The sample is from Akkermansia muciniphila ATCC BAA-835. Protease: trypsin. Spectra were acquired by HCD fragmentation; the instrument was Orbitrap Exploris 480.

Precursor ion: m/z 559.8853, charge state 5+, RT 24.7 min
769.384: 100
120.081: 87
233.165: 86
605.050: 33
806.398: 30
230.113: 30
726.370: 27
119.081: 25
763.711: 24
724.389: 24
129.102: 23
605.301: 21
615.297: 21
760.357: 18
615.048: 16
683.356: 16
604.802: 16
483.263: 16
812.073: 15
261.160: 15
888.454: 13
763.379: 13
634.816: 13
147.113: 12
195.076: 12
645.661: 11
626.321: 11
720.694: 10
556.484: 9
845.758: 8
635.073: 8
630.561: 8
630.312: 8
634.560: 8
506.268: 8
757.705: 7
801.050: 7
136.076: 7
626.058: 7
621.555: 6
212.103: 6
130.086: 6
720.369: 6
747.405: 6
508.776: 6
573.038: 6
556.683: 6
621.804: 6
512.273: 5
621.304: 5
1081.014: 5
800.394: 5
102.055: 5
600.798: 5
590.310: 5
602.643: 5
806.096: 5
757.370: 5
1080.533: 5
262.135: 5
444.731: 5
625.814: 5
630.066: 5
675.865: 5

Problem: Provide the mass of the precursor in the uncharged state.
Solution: 2794.390 Da, found by subtracting 1.00728 from the m/z and multiplying the difference by 5.

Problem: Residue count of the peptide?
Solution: It contains 23 residues.

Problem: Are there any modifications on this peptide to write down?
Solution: No, none.

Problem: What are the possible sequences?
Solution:
1) FITQEEIERINENYKKGQQNADK	99%

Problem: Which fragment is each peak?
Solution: 147.113 -> y1 +K | 760.357 -> y7 | 888.454 -> y8 +K | 444.731 -> y8++ | 508.776 -> y9++ +K | 590.310 -> y10++ +Y | 602.643 -> y15+++ | 645.661 -> y16+++ +E | 683.356 -> y17+++ +I | 726.370 -> y18+++ +E | 769.384 -> y19+++ +E | 812.073 -> y20+++ +Q | 845.758 -> y21+++ +T | 261.160 -> b2 +FI | 129.102 -> y1-H2O | 130.086 -> y1-NH3 | 1080.533 -> y18-NH3++ | 800.394 -> b13-NH3++ | 233.165 -> a2 | 556.484 -> p-NH3^5 | 212.103 -> internal TQ-H2O | 230.113 -> internal TQ | 102.055 -> E immonium | 120.081 -> F immonium | 136.076 -> Y immonium | 556.683 -> p-NH3^5 isotope

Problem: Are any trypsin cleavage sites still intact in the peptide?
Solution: 3, C-terminal to R9, K15 and K16.